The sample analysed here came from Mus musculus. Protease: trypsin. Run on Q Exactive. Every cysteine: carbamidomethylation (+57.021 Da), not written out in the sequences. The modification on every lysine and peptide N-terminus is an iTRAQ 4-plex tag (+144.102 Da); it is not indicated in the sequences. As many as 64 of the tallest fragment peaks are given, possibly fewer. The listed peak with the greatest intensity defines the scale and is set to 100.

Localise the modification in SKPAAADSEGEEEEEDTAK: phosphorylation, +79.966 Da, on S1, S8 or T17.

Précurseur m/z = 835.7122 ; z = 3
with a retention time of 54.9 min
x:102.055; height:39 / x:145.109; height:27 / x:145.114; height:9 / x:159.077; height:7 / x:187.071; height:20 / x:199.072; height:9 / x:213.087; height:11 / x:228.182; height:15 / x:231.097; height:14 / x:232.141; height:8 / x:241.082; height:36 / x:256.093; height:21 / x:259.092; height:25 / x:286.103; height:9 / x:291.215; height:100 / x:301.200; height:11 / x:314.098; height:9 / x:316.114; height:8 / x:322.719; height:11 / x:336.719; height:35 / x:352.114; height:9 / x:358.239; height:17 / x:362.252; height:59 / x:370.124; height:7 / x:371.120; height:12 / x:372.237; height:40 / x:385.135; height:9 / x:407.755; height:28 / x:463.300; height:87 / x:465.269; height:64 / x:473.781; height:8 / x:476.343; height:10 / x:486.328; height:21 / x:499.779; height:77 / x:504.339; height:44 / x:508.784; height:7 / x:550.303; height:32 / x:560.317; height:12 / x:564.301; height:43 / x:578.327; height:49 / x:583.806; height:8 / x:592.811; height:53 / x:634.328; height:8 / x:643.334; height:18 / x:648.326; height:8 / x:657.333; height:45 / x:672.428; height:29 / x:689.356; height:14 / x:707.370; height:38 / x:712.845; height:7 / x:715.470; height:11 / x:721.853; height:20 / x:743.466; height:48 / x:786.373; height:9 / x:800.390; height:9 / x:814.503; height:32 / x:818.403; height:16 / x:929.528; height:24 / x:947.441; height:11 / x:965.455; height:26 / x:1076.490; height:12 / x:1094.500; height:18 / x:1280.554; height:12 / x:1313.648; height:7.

Answer: S8 (SKPAAADS[Phospho]EGEEEEEDTAK). Supporting ion data: b7^2 at 465.269, b2 at 504.339 and b5 at 743.466. Fit: S8, not S1. Supporting ion data: y3 at 463.300, y4 at 578.327 and y5 at 707.370. Fit: S8, not T17.

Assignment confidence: 99%
Fragment assignments: 102.055 E immonium; 145.109 intact tag; 159.077 internal AD-28; 187.071 internal AD; 231.097 internal EE-28; 232.141 b1; 241.082 internal EE-18; 259.092 internal EE; 291.215 y1; 301.200 b3^2; 316.114 internal EGE; 336.719 b4^2; 362.252 y2; 372.237 b5^2; 407.755 b6^2; 463.300 y3; 465.269 b7^2; 476.343 a2; 486.328 b2-18; 499.779 b8-98^2; 504.339 b2; 560.317 y4-18; 564.301 b9-98^2; 578.327 y4; 592.811 b10-98^2; 657.333 b11-98^2; 672.428 b4; 689.356 y5-18; 707.370 y5; 715.470 a5; 721.853 b12-98^2; 743.466 b5; 786.373 b13-98^2; 814.503 b6; 818.403 y6-18; 929.528 b7; 947.441 y7-18; 965.455 y7; 1076.490 y8-18; 1094.500 y8; 1280.554 y10; 1313.648 b11-98